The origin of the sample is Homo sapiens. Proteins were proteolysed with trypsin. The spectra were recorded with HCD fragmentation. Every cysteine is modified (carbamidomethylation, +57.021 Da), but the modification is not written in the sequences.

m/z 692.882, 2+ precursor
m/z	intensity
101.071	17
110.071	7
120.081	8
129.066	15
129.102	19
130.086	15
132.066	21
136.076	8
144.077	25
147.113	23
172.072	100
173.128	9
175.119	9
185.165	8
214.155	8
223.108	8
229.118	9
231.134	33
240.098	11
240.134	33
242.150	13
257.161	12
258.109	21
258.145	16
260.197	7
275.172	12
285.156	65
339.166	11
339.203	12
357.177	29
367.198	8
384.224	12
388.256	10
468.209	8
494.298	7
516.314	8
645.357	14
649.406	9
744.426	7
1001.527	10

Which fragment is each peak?
y1 147.113, y2 275.172, y3 388.256, y4 516.314, y5 645.357, y6 744.426, y8 1001.527, b1 172.072, b2 285.156, b3 384.224, y1-H2O 129.102, y1-NH3 130.086, y2-NH3 258.145, b3-NH3 367.198, a1 144.077, a2 257.161, internal QI-CO 214.155, internal VE 229.118, internal EQ-H2O 240.098, internal QI 242.150, internal EQ 258.109, internal VEQ-H2O 339.166, internal VEQ 357.177, immonium Q 101.071

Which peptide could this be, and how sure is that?
1. (+43.01)-QLVEQVEQIQK	near certain

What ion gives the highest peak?
The m/z 172.072 peak is b1, meaning the first residue (Q), charge 1+.

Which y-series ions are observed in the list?
y1, y2, y3, y4, y5, y6 and y8.

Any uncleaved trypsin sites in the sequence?
The peptide contains none.